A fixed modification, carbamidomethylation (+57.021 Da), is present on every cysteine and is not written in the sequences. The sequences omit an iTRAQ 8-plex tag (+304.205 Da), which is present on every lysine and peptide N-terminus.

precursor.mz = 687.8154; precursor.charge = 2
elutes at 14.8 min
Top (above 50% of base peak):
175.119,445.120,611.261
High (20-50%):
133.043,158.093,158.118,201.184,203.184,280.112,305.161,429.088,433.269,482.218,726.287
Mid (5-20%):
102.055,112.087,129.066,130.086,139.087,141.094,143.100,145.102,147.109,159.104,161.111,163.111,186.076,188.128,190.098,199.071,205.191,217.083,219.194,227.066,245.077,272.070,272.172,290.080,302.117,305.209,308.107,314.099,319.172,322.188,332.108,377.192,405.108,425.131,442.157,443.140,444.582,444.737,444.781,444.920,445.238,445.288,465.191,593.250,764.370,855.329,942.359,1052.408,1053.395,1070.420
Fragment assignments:
611.261 y4+
175.119 y1+
482.218 y3+
158.093 y1-NH3+
433.269 b1+
305.161 y2-NH3+
726.287 y5+
133.043 imm. C(cam)
465.191 y3-NH3+
322.188 y2+
764.370 b4+
942.359 y7+
593.250 y4-H2O+
112.087 imm. R-NH3
102.055 imm. E
332.108 int. SED
855.329 y6+
405.108 int. DEC
314.099 int. SED-H2O
305.209 whole tag
Interpretation: QSEDECFR (0.99)
Modified residues: only the fixed ones | Mass error: -1.9 ppm | Explained intensity: 40% | Bond coverage: 7 of 7 | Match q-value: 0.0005

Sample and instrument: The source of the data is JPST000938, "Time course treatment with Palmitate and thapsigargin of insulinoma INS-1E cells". Derived from Rattus rattus. Recorded for this sample: material: INS-1E insulinoma cells; strain: INS-1E. Protease for the digest: trypsin. Peptides were fragmented with HCD and the spectra were recorded on LTQ Orbitrap Velos.